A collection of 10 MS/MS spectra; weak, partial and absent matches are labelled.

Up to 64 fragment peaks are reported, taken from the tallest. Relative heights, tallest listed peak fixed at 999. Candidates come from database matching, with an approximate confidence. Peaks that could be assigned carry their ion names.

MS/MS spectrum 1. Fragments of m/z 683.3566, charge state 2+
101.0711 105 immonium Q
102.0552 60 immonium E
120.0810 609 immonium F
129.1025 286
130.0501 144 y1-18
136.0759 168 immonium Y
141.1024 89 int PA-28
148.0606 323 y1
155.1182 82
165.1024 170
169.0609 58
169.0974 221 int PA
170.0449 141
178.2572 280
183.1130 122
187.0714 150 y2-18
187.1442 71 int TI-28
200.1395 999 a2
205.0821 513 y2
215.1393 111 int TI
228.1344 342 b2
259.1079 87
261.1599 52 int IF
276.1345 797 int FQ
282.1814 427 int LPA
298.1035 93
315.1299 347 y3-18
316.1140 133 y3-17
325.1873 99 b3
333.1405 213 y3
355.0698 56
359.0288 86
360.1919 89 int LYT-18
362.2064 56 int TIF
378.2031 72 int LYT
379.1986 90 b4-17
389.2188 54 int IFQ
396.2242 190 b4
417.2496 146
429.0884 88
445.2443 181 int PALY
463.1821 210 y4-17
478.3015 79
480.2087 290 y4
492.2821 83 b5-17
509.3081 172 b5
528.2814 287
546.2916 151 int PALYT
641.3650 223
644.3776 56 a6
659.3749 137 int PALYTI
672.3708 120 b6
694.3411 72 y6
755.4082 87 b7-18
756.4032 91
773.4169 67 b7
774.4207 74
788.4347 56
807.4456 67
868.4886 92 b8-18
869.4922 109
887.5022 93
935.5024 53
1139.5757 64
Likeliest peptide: NLPALYTIFQGE
Probability: 99%

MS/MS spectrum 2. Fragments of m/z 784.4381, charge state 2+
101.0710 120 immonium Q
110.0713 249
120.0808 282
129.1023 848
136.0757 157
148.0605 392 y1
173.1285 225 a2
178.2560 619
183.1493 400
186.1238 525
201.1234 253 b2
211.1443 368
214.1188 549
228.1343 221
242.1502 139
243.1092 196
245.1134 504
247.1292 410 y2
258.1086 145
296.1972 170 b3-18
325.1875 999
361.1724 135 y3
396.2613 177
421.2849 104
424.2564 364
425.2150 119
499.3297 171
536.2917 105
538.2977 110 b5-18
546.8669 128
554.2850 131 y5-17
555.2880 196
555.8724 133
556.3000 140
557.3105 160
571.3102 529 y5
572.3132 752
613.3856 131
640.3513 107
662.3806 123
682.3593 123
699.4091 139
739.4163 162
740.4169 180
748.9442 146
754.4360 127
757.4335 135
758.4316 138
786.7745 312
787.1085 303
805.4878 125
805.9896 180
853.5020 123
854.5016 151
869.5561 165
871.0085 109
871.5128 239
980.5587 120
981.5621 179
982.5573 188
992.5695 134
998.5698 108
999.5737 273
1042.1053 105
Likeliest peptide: VTINQSLLQPLNVE
Probability: 90%

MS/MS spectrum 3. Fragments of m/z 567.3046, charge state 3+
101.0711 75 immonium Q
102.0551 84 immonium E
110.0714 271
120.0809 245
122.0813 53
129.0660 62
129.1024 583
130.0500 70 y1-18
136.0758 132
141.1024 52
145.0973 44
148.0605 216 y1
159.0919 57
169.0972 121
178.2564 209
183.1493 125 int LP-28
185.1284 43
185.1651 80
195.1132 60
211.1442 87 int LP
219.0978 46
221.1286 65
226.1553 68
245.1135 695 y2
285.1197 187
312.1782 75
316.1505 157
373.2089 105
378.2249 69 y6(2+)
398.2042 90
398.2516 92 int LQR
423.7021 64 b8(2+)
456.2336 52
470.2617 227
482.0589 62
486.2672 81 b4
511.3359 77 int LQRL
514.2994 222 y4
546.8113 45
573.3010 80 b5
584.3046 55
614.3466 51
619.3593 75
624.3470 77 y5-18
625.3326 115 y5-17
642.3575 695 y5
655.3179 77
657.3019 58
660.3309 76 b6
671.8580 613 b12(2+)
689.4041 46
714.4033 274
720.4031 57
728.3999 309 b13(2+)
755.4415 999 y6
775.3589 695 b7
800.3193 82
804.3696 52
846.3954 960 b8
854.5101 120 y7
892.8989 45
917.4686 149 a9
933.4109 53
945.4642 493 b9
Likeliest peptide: DRTISSDAVLQRLPE
Probability: 99%

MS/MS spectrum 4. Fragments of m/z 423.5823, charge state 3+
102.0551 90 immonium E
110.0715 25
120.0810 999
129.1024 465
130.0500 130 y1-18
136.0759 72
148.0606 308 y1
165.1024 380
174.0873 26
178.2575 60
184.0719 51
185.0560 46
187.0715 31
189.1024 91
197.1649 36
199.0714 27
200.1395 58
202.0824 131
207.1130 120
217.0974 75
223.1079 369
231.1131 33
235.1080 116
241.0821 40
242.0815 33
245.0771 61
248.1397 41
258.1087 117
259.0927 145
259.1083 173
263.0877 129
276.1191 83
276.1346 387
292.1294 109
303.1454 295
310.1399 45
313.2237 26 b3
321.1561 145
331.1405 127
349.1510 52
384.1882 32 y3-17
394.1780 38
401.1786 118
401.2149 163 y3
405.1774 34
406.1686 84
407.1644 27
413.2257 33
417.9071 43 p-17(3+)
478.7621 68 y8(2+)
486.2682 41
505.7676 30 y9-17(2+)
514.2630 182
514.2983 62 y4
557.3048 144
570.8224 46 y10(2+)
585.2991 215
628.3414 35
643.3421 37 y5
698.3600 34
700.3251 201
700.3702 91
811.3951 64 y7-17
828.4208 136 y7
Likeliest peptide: KLAKQGELPRE
Probability: 99%

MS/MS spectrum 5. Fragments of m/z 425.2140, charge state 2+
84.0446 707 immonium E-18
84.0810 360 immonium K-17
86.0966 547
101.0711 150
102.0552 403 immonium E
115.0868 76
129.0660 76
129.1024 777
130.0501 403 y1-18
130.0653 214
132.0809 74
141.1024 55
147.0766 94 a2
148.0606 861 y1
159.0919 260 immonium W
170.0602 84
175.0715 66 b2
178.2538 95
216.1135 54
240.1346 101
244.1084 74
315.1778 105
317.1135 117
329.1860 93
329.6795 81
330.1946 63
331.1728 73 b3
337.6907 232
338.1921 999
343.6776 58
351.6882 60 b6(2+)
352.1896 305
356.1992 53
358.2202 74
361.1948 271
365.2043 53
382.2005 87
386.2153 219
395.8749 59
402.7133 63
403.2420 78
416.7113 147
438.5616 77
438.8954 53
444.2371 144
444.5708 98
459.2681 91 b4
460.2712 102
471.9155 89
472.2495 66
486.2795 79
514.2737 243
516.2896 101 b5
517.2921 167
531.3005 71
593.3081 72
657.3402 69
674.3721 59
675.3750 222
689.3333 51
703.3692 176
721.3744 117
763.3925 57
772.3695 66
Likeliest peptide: SSRKGWE
Probability: 95%

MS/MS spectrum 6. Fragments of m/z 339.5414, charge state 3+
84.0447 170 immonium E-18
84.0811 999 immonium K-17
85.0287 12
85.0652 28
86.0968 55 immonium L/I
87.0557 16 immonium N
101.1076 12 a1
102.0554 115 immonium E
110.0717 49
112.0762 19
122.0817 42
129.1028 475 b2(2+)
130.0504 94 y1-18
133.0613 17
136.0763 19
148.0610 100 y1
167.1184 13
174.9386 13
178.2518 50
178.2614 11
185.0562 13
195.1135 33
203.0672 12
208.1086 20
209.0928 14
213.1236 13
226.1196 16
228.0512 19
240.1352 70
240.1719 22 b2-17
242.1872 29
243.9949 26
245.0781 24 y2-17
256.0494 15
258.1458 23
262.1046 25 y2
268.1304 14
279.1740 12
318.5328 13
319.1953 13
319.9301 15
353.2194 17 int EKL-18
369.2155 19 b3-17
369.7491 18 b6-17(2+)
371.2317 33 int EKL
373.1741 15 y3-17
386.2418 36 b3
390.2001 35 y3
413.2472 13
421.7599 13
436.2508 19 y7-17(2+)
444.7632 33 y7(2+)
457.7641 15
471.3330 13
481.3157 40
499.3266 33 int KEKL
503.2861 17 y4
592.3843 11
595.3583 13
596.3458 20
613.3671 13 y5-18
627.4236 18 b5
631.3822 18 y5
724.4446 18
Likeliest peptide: KKEKLKNE
Probability: 99%

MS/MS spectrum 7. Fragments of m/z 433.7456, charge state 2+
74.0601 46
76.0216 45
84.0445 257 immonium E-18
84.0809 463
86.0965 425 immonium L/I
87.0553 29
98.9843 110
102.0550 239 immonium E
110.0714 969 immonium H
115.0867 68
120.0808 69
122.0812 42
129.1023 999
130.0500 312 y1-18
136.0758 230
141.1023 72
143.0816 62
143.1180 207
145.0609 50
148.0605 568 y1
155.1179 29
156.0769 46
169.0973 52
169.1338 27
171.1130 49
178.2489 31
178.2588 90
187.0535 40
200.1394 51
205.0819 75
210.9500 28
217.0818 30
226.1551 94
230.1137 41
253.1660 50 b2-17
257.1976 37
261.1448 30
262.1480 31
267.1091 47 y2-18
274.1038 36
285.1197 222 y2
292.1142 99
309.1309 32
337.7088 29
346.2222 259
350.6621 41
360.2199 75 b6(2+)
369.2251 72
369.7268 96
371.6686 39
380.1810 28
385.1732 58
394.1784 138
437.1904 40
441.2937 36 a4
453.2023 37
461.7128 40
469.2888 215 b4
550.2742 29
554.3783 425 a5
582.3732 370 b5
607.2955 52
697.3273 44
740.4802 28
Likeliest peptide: LRAQIHE
Probability: 35%

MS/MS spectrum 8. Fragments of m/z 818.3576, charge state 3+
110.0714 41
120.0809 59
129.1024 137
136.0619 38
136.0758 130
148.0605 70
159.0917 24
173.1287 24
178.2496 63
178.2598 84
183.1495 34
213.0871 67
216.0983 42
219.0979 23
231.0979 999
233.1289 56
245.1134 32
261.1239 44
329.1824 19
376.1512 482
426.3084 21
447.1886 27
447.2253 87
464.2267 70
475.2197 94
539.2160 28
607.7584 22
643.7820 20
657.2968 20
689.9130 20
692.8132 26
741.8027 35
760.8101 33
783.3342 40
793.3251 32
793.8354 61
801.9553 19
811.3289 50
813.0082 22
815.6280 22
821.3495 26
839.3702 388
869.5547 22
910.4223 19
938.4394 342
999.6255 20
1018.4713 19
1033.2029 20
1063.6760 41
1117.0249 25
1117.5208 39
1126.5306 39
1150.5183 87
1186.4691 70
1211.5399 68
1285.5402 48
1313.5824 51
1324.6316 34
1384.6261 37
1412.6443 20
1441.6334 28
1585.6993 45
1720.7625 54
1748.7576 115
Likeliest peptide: not identified

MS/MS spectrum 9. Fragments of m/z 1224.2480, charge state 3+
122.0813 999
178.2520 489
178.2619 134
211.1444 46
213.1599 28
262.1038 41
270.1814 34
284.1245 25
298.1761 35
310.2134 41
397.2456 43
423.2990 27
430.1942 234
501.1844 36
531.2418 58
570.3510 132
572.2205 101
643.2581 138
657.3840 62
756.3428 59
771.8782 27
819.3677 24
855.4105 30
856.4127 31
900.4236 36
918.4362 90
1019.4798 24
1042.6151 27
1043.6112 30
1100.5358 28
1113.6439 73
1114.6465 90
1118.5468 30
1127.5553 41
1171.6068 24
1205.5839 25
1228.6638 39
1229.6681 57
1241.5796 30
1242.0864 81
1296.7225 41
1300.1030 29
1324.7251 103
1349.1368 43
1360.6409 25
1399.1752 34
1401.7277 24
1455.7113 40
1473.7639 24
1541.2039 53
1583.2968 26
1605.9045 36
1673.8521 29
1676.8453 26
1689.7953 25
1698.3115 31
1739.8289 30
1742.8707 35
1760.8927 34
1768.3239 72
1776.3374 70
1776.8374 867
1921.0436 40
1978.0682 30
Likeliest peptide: unknown

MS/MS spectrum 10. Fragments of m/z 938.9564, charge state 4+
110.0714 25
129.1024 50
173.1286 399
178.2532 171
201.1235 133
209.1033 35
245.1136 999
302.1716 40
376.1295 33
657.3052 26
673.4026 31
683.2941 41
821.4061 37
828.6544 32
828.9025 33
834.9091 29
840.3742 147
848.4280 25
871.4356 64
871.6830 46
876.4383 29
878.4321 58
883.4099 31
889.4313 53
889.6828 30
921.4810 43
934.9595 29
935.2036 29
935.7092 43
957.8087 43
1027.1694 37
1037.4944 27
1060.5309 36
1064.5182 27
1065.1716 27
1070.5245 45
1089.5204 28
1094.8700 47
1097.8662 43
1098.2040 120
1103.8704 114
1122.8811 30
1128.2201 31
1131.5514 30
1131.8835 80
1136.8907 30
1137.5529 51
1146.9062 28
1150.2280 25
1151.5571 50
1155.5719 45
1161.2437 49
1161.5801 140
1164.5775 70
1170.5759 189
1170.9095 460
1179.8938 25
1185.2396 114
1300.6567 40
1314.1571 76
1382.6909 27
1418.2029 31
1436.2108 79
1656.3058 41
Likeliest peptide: no confident match

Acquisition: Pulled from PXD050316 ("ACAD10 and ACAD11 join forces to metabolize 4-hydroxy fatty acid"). Source organism: Homo sapiens. The study examines how ACAD10 and ACAD11 metabolize 4-hydroxy fatty acids and how ACAD10 is internally cleaved during maturation. This dataset contains proteomic analysis of HA-tagged ACAD10 pulled down from HepG2 cells, used to map the internal cleavage site of ACAD10 by searching with trypsin or GluC (semi-specific) digestion settings. Sample conditions: material: cell lysate affinity pull-down; extract: anti-HA pull-down. Proteins were cut into peptides with Glu-C. Acquisition: HCD on Orbitrap Fusion Lumos.